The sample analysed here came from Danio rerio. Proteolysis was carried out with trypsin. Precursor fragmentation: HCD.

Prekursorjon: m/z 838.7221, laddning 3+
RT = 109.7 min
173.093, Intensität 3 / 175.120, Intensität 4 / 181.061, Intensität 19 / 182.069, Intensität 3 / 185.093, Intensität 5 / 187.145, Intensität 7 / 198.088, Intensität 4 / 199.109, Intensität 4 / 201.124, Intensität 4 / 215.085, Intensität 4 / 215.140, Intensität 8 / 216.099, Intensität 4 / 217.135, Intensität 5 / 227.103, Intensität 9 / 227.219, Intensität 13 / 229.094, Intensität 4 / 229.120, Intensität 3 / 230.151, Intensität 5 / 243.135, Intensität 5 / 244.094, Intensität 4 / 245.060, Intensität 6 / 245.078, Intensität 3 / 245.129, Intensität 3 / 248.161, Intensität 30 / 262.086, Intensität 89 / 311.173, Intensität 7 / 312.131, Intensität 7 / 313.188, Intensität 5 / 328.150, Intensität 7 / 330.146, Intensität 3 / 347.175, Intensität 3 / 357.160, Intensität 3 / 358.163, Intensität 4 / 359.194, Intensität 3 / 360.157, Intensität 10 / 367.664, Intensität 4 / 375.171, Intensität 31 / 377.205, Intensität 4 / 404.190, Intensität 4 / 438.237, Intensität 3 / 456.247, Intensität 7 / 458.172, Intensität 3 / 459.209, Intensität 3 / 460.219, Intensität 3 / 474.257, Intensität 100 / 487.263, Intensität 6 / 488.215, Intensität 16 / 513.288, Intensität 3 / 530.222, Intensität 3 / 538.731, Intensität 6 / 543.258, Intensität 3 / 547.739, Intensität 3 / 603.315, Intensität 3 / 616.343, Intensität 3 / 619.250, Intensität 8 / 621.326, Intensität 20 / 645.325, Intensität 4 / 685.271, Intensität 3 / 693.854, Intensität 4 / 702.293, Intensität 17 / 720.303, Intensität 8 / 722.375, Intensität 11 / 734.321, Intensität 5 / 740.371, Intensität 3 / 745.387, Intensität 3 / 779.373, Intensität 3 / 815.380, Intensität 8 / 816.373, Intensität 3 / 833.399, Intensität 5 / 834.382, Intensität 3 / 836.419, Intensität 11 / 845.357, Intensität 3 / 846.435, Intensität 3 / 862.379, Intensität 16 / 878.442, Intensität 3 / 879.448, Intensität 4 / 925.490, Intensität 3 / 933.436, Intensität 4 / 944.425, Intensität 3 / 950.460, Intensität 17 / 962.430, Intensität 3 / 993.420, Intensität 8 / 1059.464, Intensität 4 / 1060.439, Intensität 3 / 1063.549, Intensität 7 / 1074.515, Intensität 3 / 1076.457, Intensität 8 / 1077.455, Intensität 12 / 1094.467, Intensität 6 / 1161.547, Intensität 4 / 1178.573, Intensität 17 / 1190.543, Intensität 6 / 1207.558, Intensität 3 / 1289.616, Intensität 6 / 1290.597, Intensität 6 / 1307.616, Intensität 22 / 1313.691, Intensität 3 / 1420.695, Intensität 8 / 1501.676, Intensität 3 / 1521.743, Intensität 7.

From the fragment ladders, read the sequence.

Neutral mass 2513.144 Da (precursor m/z 838.7221, 3+).

With water plus a proton (19.018) as the starting point, the y ladder from the C-terminus reads:
y2 248.161: +229.143 = a gap (could be K + T, in either order)
y3 377.205: +129.044 = E
y4 474.257: +97.052 = P
y5 621.326: +147.069 = F
y6 722.375: +101.049 = T
y7 836.419: +114.044 = N
y8 950.460: +114.041 = N
y9 1063.549: +113.089 = L/I
y10 1178.573: +115.024 = D
y11 1307.616: +129.043 = E
y12 1420.695: +113.079 = L/I
y13 1521.743: +101.048 = T
Step from the last y ion to MH+: 992.41 = a gap (residues unknown)

The b series is read from the N-terminus and starts from a proton (1.007):
b2 262.086: +261.079 = a gap (could be M(+15.99) + N, in either order)
b3 375.171: +113.085 = L/I
b 734.321: +359.150 = a gap (residues unknown)
b 862.379: +128.058 = Q
b 993.420: +131.041 = M
b 1094.467: +101.047 = T
b 1207.558: +113.091 = L/I

These singly charged ions give only part of the sequence: (261.079 Da)L(359.150 Da)QMTLEDLNNTFPE(229.143 Da). Read L as L or I.

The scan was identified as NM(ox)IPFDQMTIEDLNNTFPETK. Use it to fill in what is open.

- NM(ox): calculated 261.078, observed 261.079
- PFD: calculated 359.148, observed 359.150
- TK: calculated 229.143, observed 229.143
The whole peptide comes to 2513.145 Da, against 2513.144 measured.

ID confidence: confident, 99%
Peak annotations: internal TI-CO at 187.15, b2-CH4SO at 198.09, internal PE-CO at 199.11, internal TI at 215.14, internal NT at 216.10, internal PF-CO at 217.14, internal PE at 227.10, internal NN at 229.09, y4-NH3^2 at 229.12, y2-H2O at 230.15, internal IE at 243.14, internal DQ at 244.09, b2-NH3 at 245.06, internal ED at 245.08, internal PF at 245.13, y2 at 248.16, b2 at 262.09, b3-CH4SO at 311.17, internal PET at 328.15, a3 at 347.18, b3-H2O at 357.16, internal IED at 358.16, y3-H2O at 359.19, internal PFD at 360.16, b3 at 375.17, y3 at 377.21, y4-H2O at 456.25, internal TIED at 459.21, internal NTFP at 460.22, y4 at 474.26, internal PFDQ at 488.22, y5-H2O at 603.32, y5 at 621.33, internal PFDQMT at 720.30, y6 at 722.38, b6 at 734.32, a7 at 834.38, y7 at 836.42, b7-NH3 at 845.36, b7 at 862.38, y8-NH3 at 933.44, y8 at 950.46, b8 at 993.42, y9 at 1063.55, b9-H2O at 1076.46, b9 at 1094.47, y10-NH3 at 1161.55, y10 at 1178.57, b10 at 1207.56, y11-H2O at 1289.62, y11-NH3 at 1290.60, y11 at 1307.62, y12 at 1420.70, y13 at 1521.74